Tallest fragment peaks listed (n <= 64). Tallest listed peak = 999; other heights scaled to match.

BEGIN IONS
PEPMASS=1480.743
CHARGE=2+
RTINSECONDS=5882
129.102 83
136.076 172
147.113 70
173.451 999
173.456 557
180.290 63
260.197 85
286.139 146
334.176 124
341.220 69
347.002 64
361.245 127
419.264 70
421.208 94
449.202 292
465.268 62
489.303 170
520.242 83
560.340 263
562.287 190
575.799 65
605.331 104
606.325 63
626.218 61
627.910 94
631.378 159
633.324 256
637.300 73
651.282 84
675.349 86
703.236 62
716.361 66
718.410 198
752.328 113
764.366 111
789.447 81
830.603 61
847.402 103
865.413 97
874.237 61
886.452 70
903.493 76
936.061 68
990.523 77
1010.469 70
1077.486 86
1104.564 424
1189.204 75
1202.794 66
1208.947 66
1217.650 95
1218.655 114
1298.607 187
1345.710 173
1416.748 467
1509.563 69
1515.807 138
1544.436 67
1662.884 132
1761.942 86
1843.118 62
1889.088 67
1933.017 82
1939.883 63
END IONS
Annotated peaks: 147.113 y1, 260.197 y2, 361.245 y3, 489.303 y4, 560.340 y5, 631.378 y6, 718.410 y7, 789.447 y8, 903.493 y9, 990.523 y10, 1104.564 y11, 1217.650 y12, 1345.710 y13, 1416.748 y14, 1515.807 y15, 1662.884 y16, 1761.942 y17, 1933.017 y19, 286.139 b3, 449.202 b4, 562.287 b5, 633.324 b6, 764.366 b7, 865.413 b8, 1298.607 b12, 129.102 y1-H2O, 847.402 b8-H2O, 1010.469 b9-H2O, 421.208 a4, 605.331 a6, 334.176 int. LGY, 136.076 Imm-Y, 1218.655 y12 isotope
Candidates, best first: {"DLGYIAMTYGNVFVAQINSNASAAQTIK": "99%"}
PTMs: none
Formula: C131H206N34O42S
Calculated monoisotopic mass: 2959.4750 Da
Explained intensity: 58%
Cleavages seen: 24 of 27
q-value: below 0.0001
From protein: Pyruvate-ferredoxin/flavodoxin oxidoreductase (por, A0AA86AQI5)
Residues: 1032-1059
Precursor neutral mass: 2959.471 Da
Order taken from the database: D1-G3, G10-N11

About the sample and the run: Species in the dataset: Sulfurospirillum multivorans and Sulfurospirillum cavolei NBRC 109482. Sample details: material: cells; extract: crude extract, short SDS gel cleanup. Peptides were produced with trypsin as the protease. Instrument and fragmentation method: Orbitrap Fusion, HCD.